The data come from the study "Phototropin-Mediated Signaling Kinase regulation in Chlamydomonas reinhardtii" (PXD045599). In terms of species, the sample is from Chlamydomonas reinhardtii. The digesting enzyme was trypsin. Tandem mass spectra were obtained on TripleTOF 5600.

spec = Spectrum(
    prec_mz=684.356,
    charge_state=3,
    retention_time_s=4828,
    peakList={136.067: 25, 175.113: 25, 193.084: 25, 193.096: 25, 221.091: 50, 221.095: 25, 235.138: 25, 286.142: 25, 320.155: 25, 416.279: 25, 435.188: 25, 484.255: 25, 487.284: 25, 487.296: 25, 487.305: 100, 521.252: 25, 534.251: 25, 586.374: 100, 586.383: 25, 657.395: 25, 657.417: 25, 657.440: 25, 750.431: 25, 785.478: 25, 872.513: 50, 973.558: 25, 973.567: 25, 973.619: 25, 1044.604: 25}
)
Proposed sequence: GYVDVSTVDAATSQAVAAAVR
Certainty: 90%
Explained intensity: 43%; Bonds covered: 9 of 20; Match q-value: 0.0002; Organism: Chlamydomonas reinhardtii; Neutral mass: 2050.046 Da
Labelled peaks: y5 487.296 | y6 586.374 | y7 657.395 | y8 785.478 | y10 973.558 | y10²⁺ 487.284 | b2 221.091 | b3 320.155 | b4 435.188 | b5 534.251 | a2 193.096 | VDA internal 286.142